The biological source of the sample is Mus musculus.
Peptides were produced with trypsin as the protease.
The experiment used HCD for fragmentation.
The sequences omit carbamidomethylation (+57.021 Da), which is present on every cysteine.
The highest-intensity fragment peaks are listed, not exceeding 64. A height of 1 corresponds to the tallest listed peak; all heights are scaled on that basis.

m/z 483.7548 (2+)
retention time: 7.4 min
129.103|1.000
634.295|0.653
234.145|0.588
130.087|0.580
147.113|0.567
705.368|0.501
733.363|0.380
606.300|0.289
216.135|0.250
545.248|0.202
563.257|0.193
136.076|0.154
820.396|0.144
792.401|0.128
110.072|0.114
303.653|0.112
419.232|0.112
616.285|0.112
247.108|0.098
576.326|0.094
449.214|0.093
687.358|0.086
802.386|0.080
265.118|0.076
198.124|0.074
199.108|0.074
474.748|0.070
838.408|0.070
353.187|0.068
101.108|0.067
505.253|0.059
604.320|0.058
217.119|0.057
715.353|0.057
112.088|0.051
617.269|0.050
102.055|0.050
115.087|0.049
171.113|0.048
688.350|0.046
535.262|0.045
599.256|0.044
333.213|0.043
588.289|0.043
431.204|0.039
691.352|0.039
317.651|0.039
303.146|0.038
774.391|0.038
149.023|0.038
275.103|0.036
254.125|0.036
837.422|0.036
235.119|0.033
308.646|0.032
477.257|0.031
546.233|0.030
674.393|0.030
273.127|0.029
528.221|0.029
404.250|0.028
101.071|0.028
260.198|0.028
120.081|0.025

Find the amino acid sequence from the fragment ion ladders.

At charge 2+, a precursor m/z of 483.7548 gives a neutral mass of 965.495 Da.

Beginning at water plus a proton (19.018), read the y ions from the C-terminus:
y1 147.113: +128.095 = K
y2 234.145: +87.032 = S
y3 333.213: +99.068 = V
y4 404.250: +71.037 = A
y6 674.393: +270.143 = a gap that fits N + R (order open)
The whole peptide (MH+) lies 292.11 above the last y ion, matching a gap that fits E + Y (order open)

b series | from N-terminus | start H+ (1.007):
b? 449.214: +448.207 = a stretch that the mass alone does not identify
b? 563.257: +114.043 = N
b? 634.295: +71.038 = A
b? 733.363: +99.068 = V
b? 820.396: +87.033 = S
Mass difference, last b ion to MH+ minus H2O: 128.10 = K

Given the precursor mass, the b ion at 449.214 and the y ion at 674.393 break bonds that are 156.10 apart: R

Partial sequence: [292.11]RNAVSK.

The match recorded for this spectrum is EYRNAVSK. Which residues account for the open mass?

- EY: calculated 292.106, observed 292.11
Calculated mass 965.493 Da; observed 965.495 Da.

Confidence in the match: confident
Matched peaks:
101.108	immonium K
102.055	a1
112.088	immonium R-NH3
129.103	y1-H2O
130.087	y1-NH3
136.076	immonium Y
147.113	y1
171.113	int AV
216.135	y2-H2O
217.119	y2-NH3
234.145	y2
265.118	a2
273.127	b4-H2O²⁺
275.103	b2-H2O
308.646	b5-H2O²⁺
317.651	b5²⁺
333.213	y3
404.250	y4
419.232	y7²⁺
431.204	b3-H2O
449.214	b3
474.748	parent-H2O²⁺
505.253	int YRNA
535.262	a4
545.248	b4-H2O
546.233	b4-NH3
563.257	b4
606.300	a5
616.285	b5-H2O
617.269	b5-NH3
634.295	b5
674.393	y6
705.368	a6
715.353	b6-H2O
733.363	b6
792.401	a7
802.386	b7-H2O
820.396	b7